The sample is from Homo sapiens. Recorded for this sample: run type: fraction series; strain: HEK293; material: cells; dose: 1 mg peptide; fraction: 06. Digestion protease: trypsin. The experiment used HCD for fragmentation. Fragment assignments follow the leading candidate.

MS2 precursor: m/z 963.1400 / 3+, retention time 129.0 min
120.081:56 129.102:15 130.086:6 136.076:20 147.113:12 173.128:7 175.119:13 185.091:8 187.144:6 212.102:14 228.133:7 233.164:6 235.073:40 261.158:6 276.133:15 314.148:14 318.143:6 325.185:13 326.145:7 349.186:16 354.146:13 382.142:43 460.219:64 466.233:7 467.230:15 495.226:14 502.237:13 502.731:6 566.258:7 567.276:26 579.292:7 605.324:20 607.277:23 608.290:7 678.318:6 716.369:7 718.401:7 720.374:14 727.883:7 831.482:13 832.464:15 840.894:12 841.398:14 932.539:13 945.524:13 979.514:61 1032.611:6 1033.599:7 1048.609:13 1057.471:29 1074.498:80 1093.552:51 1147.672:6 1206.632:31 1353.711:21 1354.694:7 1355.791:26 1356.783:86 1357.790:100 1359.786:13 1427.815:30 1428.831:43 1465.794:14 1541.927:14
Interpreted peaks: 147.113 is y1, 466.233 is y4, 567.276 is y5, 979.514 is y9, 1093.552 is y10, 1206.632 is y11, 1353.711 is y12, 607.277 is b5, 1074.498 is b10, 129.102 is y1-H2O, 130.086 is y1-NH3, 1057.471 is b10-NH3, 579.292 is a5, 325.185 is internal INP, 326.145 is internal PNN, 460.219 is internal PAQY, 720.374 is internal PSFQFI, 120.081 is F immonium, 136.076 is Y immonium
Interpretation: FPAQYPNNAAPSFQFINPTTITSTMK selected as M+1 (good, 90%)
Theoretical neutral mass: 2885.4058 Da | Taxon: Homo sapiens | Neutral mass: 2886.398 Da (M+1 peak) | Residues whose order the peaks leave open: F1-Y5, P6-A10, P11-Q14, P18-I21, S23-M25